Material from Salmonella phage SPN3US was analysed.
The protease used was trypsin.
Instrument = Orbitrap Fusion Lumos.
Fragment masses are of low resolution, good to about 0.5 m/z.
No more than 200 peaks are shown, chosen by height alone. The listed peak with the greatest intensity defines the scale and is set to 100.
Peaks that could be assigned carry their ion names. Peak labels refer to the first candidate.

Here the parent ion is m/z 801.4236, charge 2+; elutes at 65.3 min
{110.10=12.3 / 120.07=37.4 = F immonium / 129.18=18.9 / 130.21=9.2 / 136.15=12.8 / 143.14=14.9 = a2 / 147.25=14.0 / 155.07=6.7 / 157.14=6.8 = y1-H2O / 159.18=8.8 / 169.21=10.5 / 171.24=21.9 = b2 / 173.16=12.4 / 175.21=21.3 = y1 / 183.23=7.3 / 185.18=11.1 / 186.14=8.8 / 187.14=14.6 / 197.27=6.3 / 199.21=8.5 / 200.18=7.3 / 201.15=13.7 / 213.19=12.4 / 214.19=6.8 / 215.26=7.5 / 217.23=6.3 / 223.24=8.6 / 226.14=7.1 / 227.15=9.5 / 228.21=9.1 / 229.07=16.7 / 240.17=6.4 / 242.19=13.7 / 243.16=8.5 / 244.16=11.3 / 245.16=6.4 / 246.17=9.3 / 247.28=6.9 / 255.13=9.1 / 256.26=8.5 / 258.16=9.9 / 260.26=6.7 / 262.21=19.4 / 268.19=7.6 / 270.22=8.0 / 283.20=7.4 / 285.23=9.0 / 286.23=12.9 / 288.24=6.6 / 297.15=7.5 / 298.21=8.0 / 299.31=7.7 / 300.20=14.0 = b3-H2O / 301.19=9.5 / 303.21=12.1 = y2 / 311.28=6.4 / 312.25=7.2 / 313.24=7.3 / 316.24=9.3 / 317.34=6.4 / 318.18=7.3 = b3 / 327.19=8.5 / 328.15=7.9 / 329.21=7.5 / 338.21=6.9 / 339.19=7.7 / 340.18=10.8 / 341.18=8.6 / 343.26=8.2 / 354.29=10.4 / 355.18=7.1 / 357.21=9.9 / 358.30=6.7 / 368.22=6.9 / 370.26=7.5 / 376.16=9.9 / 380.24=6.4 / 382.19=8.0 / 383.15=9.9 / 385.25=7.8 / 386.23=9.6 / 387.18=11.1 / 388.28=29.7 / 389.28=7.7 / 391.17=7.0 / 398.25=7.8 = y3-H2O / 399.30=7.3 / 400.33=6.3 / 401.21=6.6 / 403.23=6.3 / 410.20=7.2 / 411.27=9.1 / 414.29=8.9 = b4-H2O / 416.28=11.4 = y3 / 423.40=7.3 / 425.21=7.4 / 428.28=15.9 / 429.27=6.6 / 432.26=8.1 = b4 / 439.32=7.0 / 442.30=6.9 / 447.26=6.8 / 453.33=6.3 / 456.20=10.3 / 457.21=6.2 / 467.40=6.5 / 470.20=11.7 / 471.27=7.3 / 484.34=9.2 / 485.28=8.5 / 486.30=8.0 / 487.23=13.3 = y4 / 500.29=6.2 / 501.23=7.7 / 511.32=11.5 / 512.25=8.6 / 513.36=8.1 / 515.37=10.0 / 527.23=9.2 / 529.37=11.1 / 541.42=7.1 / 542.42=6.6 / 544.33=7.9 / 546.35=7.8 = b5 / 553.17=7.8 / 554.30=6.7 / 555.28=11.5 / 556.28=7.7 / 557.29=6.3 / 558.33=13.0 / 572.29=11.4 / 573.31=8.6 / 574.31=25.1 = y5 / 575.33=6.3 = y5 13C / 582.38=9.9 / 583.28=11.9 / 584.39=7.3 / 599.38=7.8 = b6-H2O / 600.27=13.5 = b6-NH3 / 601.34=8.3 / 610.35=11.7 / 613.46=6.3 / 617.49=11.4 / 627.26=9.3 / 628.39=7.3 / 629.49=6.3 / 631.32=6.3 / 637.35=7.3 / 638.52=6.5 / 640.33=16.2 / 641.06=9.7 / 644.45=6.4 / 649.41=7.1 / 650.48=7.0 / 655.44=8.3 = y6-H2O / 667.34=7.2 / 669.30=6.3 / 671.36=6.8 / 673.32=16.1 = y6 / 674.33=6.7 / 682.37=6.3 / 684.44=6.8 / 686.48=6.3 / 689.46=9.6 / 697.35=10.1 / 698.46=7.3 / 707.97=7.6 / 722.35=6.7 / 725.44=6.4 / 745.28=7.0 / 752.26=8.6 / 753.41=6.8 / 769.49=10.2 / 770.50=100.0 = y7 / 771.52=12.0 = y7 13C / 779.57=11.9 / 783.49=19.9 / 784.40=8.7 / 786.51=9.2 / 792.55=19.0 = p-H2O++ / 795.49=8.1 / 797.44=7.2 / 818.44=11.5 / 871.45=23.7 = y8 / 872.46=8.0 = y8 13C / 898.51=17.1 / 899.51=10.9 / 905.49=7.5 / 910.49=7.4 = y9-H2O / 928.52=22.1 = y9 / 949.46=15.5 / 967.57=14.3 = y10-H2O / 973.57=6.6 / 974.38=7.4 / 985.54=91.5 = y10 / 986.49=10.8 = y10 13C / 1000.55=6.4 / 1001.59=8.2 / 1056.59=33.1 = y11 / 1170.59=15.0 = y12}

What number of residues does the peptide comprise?
Its length is 16 residues.

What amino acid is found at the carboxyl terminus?
Arginine (R).

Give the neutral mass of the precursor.
Applying (m/z − 1.00728) × 2 yields 1600.833 Da.

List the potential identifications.
GIFNNAGGTPVSAIQR
How sure: very high
Close rivals: none close

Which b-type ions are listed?
b2, b3, b4 and b5.